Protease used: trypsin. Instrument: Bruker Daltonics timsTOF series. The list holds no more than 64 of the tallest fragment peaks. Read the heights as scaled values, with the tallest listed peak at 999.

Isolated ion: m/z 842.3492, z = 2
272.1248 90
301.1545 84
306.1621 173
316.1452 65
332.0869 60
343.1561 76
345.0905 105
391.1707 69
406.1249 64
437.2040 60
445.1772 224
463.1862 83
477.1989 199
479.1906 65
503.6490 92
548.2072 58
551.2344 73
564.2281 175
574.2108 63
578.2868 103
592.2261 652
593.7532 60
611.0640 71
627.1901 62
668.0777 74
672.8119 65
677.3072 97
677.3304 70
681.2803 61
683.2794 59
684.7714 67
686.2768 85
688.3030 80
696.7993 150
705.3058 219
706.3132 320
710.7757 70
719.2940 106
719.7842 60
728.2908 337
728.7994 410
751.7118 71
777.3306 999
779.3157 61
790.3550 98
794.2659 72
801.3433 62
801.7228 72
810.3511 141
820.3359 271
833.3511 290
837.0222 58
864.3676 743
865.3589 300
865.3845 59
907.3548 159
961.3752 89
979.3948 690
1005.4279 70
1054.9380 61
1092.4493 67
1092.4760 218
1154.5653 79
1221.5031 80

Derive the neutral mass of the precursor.
Taking the proton mass 1.00728 off the m/z and then multiplying by 2 gives 1682.684 Da.

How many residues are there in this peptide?
A total of 14 residues.

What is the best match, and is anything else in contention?
DISM[+15.9949]EIDSPENMMR, 99%

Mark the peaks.
306.1621: y2
316.1452: b3
437.2040: y3
445.1772: b4-H2O
463.1862: b4
477.1989: int(ISM[+15.9949]E)
551.2344: y4
564.2281: a5
574.2108: b5-H2O
592.2261: b5
684.7714: y11^2
705.3058: b6
719.2940: y12-H2O^2
719.7842: y12-NH3^2
728.2908: y12^2
777.3306: y6
810.3511: parent-CH4SO^2
820.3359: b7
833.3511: parent-H2O^2
864.3676: y7
907.3548: b8
961.3752: y8-H2O
979.3948: y8
1092.4760: y9
1221.5031: y10

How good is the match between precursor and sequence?
Calculation gives m/z 842.3548, hence an error of -6.6 ppm.

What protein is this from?
Coiled-coil domain-containing protein 6 (CCDC6, Q16204), residues 247 to 260.

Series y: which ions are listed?
y2, y3, y4, y6, y7, y8, y9, y10, y11 and y12.